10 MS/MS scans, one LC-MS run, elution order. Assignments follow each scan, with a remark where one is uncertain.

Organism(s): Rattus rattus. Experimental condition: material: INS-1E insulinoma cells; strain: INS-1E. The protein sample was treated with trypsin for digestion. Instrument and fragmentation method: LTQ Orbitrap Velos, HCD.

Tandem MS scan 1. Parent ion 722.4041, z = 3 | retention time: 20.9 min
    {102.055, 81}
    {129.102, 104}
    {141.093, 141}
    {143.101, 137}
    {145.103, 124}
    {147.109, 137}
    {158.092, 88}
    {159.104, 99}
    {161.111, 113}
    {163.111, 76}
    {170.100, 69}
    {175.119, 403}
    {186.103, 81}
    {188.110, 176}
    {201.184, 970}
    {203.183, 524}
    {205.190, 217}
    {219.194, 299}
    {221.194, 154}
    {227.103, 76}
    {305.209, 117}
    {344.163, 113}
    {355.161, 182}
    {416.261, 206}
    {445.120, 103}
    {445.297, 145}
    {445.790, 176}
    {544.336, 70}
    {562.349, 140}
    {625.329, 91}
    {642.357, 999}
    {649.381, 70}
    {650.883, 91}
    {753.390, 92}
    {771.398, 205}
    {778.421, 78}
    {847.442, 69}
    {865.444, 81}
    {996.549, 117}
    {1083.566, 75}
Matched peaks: 175.12 (y1 +R) | 416.26 (y3 +QL) | 642.36 (y5 +PE) | 771.40 (y6 +E) | 650.88 (y8²⁺ +PK[iTRAQ8plex]) | 562.35 (b2 +[Acetyl]-SK[iTRAQ8plex]) | 649.38 (b3 +S) | 778.42 (b4 +E) | 158.09 (y1-NH3) | 625.33 (y5-NH3) | 753.39 (y6-H2O) | 544.34 (b2-H2O) | 847.44 (b5-H2O) | 102.06 (a1) | 355.16 (PEQ internal) | 305.21 (intact tag)
Rank 1: [Acetyl]-SK[iTRAQ8plex]SESPK[iTRAQ8plex]EPEQLR
Certainty: near certain, 99%
Not ruled out: none in contention

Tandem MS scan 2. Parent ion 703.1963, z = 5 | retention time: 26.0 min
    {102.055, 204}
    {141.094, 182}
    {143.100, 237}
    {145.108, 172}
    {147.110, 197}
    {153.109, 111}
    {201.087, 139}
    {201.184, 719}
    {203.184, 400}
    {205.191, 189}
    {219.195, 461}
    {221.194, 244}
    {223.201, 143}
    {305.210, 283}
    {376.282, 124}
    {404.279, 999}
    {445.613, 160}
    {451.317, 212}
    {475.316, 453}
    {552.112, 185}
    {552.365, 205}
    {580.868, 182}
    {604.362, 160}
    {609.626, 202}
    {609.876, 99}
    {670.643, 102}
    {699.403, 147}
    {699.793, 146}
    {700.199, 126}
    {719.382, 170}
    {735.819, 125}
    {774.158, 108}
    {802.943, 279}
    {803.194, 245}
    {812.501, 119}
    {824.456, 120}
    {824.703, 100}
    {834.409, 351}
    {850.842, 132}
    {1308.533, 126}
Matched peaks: no assignments
Rank 1: no confident match

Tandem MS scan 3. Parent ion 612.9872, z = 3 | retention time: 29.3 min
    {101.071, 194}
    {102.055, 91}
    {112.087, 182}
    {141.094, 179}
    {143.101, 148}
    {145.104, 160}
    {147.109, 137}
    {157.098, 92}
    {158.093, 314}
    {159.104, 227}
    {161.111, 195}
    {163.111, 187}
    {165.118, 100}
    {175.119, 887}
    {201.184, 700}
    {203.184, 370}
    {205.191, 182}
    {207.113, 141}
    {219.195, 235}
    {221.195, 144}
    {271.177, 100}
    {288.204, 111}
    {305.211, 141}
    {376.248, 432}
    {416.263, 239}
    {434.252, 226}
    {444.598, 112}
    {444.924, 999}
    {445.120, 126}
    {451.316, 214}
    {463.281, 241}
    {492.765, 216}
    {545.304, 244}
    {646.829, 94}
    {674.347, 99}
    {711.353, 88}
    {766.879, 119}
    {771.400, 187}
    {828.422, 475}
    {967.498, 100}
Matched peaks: 175.12 (y1 +R) | 288.20 (y2 +L) | 416.26 (y3 +Q) | 545.30 (y4 +E) | 674.35 (y5 +E) | 771.40 (y6 +P) | 828.42 (y7 +G) | 492.77 (y8²⁺ +R) | 376.25 (b1 +[iTRAQ8plex]-A) | 463.28 (b2 +S) | 646.83 (b9²⁺) | 711.35 (b10²⁺ +E) | 158.09 (y1-NH3) | 271.18 (y2-NH3) | 967.50 (y8-NH3) | 101.07 (imm(Q)) | 102.06 (imm(E)) | 112.09 (imm(R-NH3)) | 305.21 (intact tag)
Rank 1: [iTRAQ8plex]-ASFQDRGPEEQLR
Certainty: near certain, 99%
Not ruled out: none in contention

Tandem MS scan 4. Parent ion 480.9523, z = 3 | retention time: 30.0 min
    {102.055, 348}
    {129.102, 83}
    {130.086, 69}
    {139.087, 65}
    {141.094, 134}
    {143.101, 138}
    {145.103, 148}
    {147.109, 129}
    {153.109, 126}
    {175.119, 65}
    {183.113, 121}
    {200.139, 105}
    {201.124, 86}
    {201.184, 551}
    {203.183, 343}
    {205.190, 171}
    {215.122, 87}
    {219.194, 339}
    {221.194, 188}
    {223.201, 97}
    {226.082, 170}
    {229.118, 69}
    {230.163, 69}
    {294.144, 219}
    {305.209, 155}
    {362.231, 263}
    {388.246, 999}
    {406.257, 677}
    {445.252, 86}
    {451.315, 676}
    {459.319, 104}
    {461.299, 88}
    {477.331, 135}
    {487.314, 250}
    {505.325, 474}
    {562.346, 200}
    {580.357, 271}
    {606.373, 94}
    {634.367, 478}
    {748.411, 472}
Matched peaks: 451.32 (y1 +K[iTRAQ8plex]) | 580.36 (y2 +E) | 406.26 (b1 +[iTRAQ8plex]-T) | 505.33 (b2 +V) | 634.37 (b3 +E) | 748.41 (b4 +N) | 562.35 (y2-H2O) | 487.31 (b2-H2O) | 477.33 (a2) | 606.37 (a3) | 102.06 (imm(E)) | 305.21 (intact tag)
Rank 1: [iTRAQ8plex]-TVENLEK[iTRAQ8plex]
Certainty: near certain, 99%
Not ruled out: none in contention

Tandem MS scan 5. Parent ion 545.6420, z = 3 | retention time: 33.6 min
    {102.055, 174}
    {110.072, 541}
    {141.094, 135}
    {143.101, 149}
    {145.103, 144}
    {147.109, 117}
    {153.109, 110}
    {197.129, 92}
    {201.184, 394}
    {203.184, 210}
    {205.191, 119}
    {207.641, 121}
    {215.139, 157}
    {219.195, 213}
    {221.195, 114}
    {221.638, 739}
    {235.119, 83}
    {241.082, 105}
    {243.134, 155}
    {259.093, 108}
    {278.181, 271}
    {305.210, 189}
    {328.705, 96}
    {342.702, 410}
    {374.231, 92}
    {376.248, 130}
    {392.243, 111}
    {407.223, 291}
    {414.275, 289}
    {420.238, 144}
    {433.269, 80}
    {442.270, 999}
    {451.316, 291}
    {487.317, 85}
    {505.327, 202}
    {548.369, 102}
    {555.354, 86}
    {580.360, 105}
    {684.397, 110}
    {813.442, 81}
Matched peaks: 451.32 (y1 +K[iTRAQ8plex]) | 580.36 (y2 +E) | 442.27 (b1 +[iTRAQ8plex]-H) | 221.64 (b1²⁺) | 555.35 (b2 +L) | 278.18 (b2²⁺) | 684.40 (b3 +E) | 342.70 (b3²⁺) | 813.44 (b4 +E) | 407.22 (b4²⁺) | 414.28 (a1) | 215.14 (LE-CO internal) | 241.08 (EE-H2O internal) | 243.13 (LE internal) | 259.09 (EE internal) | 102.06 (imm(E)) | 110.07 (imm(H)) | 305.21 (intact tag)
Rank 1: [iTRAQ8plex]-HLEELEEK[iTRAQ8plex]
Certainty: near certain, 99%
Not ruled out: none in contention

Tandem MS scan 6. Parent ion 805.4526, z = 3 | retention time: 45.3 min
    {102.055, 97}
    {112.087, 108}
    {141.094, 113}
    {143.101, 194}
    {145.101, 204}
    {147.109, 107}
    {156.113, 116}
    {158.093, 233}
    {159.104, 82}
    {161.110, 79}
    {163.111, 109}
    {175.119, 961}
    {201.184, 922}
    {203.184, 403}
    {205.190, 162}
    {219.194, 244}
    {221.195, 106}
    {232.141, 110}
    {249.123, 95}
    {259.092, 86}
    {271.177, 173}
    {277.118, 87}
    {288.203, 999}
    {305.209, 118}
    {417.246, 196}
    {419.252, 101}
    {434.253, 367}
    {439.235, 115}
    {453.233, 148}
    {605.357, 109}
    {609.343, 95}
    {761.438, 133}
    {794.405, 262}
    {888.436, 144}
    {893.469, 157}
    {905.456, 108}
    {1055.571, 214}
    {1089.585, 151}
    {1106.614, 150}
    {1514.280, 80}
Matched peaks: 175.12 (y1 +R) | 288.20 (y2 +L) | 417.25 (y3 +E) | 794.41 (y6 +TFE) | 893.47 (y7 +V) | 434.25 (b1 +[iTRAQ8plex]-E) | 905.46 (b5) | 453.23 (b5²⁺) | 1089.59 (b7 +IA) | 761.44 (b8²⁺ +K[iTRAQ8plex]) | 158.09 (y1-NH3) | 271.18 (y2-NH3) | 888.44 (b5-NH3) | 1055.57 (b13-NH3²⁺) | 249.12 (TF internal) | 259.09 (EE internal) | 277.12 (FE internal) | 102.06 (imm(E)) | 112.09 (imm(R-NH3)) | 305.21 (intact tag)
Rank 1: [iTRAQ8plex]-EGREEIAK[iTRAQ8plex]VTFEELR
Certainty: near certain, 99%
Not ruled out: none in contention

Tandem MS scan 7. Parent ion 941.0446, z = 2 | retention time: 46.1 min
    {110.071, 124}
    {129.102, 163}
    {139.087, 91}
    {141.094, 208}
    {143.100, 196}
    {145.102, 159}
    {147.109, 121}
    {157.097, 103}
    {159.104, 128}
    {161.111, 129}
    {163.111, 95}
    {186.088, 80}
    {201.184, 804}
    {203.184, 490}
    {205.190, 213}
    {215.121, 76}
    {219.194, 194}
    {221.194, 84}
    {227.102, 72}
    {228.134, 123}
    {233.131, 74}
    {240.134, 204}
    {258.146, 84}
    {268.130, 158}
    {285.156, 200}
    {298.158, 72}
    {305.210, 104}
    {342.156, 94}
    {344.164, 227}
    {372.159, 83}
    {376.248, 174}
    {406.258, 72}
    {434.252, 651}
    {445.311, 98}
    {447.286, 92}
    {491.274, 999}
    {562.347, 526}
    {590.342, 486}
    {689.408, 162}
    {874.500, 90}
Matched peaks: 434.25 (b1 +[iTRAQ8plex]-E) | 491.27 (b2 +G) | 590.34 (b3 +V) | 689.41 (b4 +V) | 406.26 (a1) | 562.35 (a3) | 228.13 (GVA internal) | 240.13 (VAS-H2O internal) | 258.15 (VAS internal) | 285.16 (VQG internal) | 305.21 (intact tag)
Rank 1: [iTRAQ8plex]-EGVVQGVASVAEK[iTRAQ8plex]
Certainty: very likely, 90%
Not ruled out: none in contention

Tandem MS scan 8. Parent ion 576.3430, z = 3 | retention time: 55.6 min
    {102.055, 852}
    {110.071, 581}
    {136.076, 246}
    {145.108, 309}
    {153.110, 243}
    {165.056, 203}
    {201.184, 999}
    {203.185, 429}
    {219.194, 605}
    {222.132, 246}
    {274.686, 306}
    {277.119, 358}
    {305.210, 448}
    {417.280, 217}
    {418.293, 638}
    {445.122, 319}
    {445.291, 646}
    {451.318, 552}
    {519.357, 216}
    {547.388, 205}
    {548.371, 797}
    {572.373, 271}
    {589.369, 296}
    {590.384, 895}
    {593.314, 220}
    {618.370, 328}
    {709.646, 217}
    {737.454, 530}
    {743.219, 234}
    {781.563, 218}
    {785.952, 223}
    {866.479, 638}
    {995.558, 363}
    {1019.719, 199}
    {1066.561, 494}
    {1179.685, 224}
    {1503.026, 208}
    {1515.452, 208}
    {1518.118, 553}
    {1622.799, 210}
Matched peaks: 451.32 (y1 +K[iTRAQ8plex]) | 548.37 (y2 +P) | 274.69 (y2²⁺) | 418.29 (b1 +[iTRAQ8plex]-L) | 519.36 (b2 +T) | 590.38 (b3 +A) | 737.45 (b4 +F) | 866.48 (b5 +E) | 995.56 (b6 +E) | 1066.56 (b7 +A) | 1179.69 (b8 +I) | 572.37 (b3-H2O) | 102.06 (imm(E)) | 305.21 (intact tag)
Rank 1: [iTRAQ8plex]-LTAFEEAIPK[iTRAQ8plex]
Certainty: near certain, 99%
Not ruled out: none in contention

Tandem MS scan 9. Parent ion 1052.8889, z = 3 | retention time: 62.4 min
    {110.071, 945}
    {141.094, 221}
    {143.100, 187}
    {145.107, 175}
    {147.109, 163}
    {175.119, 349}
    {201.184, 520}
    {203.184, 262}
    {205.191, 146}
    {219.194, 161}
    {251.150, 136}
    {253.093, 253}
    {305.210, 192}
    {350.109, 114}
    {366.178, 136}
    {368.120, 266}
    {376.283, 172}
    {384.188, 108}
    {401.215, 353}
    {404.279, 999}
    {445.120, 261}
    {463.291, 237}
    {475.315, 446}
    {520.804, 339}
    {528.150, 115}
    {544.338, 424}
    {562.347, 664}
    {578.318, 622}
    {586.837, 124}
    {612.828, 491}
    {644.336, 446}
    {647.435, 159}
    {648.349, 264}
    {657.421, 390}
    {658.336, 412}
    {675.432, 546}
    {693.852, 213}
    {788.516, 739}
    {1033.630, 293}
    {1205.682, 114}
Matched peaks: 175.12 (y1 +R) | 401.22 (y3 +PE) | 1033.63 (y6 +LSK[iTRAQ8plex]) | 1205.68 (y8 +GD) | 404.28 (b1 +[iTRAQ8plex]-V) | 475.32 (b2 +A) | 562.35 (b3 +S) | 675.43 (b4 +I) | 788.52 (b5 +L) | 463.29 (b6²⁺ +H) | 520.80 (b7²⁺ +D) | 578.32 (b8²⁺ +D) | 658.34 (b9²⁺ +C[Carbamidomethyl]) | 693.85 (b10²⁺ +A) | 384.19 (y3-NH3) | 544.34 (b3-H2O) | 657.42 (b4-H2O) | 376.28 (a1) | 647.44 (a4) | 251.15 (LH internal) | 253.09 (HD internal) | 366.18 (LHD internal) | 368.12 (HDD internal) | 528.15 (HDDC[Carbamidomethyl] internal) | 110.07 (imm(H)) | 305.21 (intact tag)
Rank 1: [iTRAQ8plex]-VASILHDDC[Carbamidomethyl]AFLSAFGDLSK[iTRAQ8plex]PER
Certainty: near certain, 99%
Not ruled out: none in contention

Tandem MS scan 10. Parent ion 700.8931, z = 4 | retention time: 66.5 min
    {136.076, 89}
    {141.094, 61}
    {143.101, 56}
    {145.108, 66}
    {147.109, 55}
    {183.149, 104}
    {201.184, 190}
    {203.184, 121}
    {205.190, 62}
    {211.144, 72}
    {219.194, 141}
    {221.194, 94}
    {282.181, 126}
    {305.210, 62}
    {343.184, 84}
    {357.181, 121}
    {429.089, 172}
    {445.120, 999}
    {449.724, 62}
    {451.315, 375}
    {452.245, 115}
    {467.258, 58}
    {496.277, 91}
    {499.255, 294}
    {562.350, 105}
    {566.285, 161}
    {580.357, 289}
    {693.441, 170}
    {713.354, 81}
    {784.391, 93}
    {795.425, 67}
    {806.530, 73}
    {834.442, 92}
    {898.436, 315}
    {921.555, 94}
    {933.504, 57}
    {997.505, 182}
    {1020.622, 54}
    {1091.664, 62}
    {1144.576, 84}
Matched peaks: 451.32 (y1 +K[iTRAQ8plex]) | 580.36 (y2 +E) | 693.44 (y3 +L) | 806.53 (y4 +L) | 921.56 (y5 +D) | 1020.62 (y6 +V) | 1091.66 (y7 +A) | 452.25 (b1 +[iTRAQ8plex]-M[Oxidation]) | 566.29 (b2 +N) | 713.35 (b3 +F) | 784.39 (b4 +A) | 898.44 (b5 +N) | 997.51 (b6 +V) | 1144.58 (b7 +F) | 562.35 (y2-H2O) | 834.44 (b5-CH4SO) | 933.50 (b6-CH4SO) | 183.15 (PL-CO internal) | 211.14 (PL internal) | 282.18 (PLA internal) | 496.28 (PLAVD internal) | 305.21 (intact tag)
Rank 1: [iTRAQ8plex]-M[Oxidation]NFANVFIGANPLAVDLLEK[iTRAQ8plex]
Certainty: near certain, 99%
Not ruled out: none in contention